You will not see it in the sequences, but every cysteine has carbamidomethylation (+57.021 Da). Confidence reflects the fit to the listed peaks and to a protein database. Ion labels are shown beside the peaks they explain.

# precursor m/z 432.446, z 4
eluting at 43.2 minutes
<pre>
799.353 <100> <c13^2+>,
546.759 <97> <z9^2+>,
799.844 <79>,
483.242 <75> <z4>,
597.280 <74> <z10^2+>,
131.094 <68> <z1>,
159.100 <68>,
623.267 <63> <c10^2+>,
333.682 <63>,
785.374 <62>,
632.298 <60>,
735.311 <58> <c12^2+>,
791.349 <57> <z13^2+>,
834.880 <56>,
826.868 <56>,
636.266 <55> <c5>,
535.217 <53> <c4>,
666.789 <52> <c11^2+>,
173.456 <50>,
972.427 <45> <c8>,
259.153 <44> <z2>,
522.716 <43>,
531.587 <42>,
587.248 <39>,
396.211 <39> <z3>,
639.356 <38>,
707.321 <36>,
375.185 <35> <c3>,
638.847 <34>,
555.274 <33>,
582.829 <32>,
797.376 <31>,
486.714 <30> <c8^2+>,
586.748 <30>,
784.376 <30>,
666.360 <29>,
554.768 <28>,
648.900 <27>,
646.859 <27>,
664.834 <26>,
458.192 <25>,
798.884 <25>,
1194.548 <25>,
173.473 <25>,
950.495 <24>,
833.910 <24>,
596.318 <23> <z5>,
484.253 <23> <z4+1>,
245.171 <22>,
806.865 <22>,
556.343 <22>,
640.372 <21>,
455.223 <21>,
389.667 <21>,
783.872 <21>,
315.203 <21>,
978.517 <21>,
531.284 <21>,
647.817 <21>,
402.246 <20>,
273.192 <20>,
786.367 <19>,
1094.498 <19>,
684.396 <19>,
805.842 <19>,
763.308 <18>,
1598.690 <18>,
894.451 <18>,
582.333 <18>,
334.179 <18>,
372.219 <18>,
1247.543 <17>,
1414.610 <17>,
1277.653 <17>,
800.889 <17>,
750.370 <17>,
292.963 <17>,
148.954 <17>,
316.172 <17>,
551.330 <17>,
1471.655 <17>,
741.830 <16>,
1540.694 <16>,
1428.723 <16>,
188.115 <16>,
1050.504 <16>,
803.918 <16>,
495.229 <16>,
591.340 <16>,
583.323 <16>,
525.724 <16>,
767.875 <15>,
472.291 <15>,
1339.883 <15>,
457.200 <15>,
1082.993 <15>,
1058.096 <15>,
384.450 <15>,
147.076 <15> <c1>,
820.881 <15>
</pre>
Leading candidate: EDICTAQHCISHQK - secure
Bond coverage: 10 of 13
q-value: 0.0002
Protein match: Ubiquitin carboxyl-terminal hydrolase 54 (Usp54, Q8BL06)
Protein's organism: Mus musculus
Observed mass: 1725.755 Da
Order not fixed by the main ion series: D2-I3, A6-H8

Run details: The sample was taken from Mus musculus. Sample conditions: run type: fraction series; strain: C57BL/6; material: hippocampus; extract: synaptosome fraction; treatment: DSSO cross-linking; fraction: SCX fraction 19. Proteins were cut into peptides with trypsin. Instrument: LTQ Orbitrap Elite, ETD.